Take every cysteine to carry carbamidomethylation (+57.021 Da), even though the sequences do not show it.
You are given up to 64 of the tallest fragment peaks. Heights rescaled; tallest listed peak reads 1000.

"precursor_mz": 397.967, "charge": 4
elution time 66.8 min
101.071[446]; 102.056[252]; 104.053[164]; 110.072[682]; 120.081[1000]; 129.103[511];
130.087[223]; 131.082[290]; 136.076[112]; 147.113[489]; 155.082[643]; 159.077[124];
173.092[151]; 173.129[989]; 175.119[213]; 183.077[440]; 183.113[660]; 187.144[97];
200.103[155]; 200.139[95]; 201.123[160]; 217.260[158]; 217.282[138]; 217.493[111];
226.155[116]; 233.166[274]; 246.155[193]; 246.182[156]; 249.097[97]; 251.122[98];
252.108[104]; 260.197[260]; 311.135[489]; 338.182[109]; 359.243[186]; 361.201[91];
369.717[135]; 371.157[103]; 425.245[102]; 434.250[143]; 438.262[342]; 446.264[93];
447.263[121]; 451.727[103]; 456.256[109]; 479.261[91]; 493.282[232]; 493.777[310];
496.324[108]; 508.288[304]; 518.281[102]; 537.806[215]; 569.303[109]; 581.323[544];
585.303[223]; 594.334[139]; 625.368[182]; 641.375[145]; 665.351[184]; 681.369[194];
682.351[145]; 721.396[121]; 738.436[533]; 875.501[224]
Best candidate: EAQVSAQHLEVHLK
Confidence: 99%
Elemental formula: C69H113N21O22
Cleavages seen: 7 of 13
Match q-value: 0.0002
From protein: Citron Rho-interacting kinase (CIT, O14578)
Location: 702-715
Stretches of unproven order: E1-V4, A6-Q7, H8-L9, V11-H12
Assignments: imm. Q (101.071), a1 (102.056), imm. H (110.072), y1-18 (129.103), y1-17 (130.087), y1 (147.113), a2 (173.092), b2-18 (183.077), y2 (260.197), b3-18 (311.135), y7(2+) (438.262), internal HLEV (479.261), y8-18(2+) (493.282), y8-17(2+) (493.777), y4 (496.324), y9(2+) (537.806), y10(2+) (581.323), y5 (625.368), y13-18(2+) (721.396)

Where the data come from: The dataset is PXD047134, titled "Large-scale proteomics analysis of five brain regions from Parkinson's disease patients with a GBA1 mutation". This one is from Homo sapiens. Experimental condition: material: brain tissue; clinical group: idiopathic Parkinson's disease. The sample was digested using trypsin. Run on Q Exactive HF, fragmented with HCD.